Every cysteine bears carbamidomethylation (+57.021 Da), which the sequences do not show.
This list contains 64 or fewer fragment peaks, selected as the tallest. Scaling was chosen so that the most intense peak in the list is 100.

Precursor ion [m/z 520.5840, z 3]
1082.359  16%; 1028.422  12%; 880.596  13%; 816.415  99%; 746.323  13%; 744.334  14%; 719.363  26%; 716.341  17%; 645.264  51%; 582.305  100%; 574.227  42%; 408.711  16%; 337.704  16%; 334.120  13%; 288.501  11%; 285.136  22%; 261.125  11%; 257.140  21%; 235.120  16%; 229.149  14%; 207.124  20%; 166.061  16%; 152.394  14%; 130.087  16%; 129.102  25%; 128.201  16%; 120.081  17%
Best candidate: HFSSDAVPHPRFY
Probability correct: 0.99
Other candidates: none in contention
PTMs: none
Molecular formula: C73H98N20O19
Calculated monoisotopic mass: 1558.7317 Da
Explained intensity: 69%
Backbone bonds with an ion: 6 of 12
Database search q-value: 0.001
Precursor neutral mass: 1558.730 Da
Peptide ends: one end was not made by the enzyme
Ion assignments: y4 at 582.305, y6 at 816.415, b6 at 645.264, b5 at 574.227, y5 at 719.363, b2 at 285.136, a2 at 257.140, internal-PH-CO at 207.124, a7 at 716.341, imm(F) at 120.081, internal-PH at 235.120, y6 2+ at 408.711, b7 at 744.334

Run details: Digest: trypsin. Instrument = Orbitrap Exploris 480; fragmentation = HCD.